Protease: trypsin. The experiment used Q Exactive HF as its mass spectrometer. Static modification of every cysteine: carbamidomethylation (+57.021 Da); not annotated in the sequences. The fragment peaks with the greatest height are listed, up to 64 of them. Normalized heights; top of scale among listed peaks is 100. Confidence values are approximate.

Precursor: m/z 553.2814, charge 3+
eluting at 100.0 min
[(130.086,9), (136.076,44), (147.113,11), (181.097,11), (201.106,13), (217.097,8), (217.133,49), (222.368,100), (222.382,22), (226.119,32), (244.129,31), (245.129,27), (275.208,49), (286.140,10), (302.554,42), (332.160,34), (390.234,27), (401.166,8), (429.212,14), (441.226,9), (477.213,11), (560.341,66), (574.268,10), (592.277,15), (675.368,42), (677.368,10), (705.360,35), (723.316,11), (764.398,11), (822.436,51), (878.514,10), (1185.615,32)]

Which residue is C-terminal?
Lysine, written K.

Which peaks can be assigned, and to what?
147.113 → y_1
275.208 → y_2
390.234 → y_3
560.341 → y_5
675.368 → y_6
822.436 → y_7
1185.615 → y_10
723.316 → b_6
130.086 → y_1-NH3
201.106 → a_2
217.133 → int(PF-CO)
244.129 → int(DK)
245.129 → int(PF)
286.140 → int(DGI)
332.160 → int(PFS)
401.166 → int(DGID)
429.212 → int(PPFS)
592.277 → int(PPFSY)
705.360 → int(PPFSYL)
136.076 → immonium Y

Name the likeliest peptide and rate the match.
MPPFSYLFDGIDKK
Est. probability: 0.99

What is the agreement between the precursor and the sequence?
Theoretical m/z = 553.2813, thus error = +0.1 ppm.

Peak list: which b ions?
b6.

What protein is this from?
dihydropyrimidinase (KK1_017599, A0A151T7P5), residues 487 to 500.

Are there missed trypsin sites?
Missed sites: 1, after K13.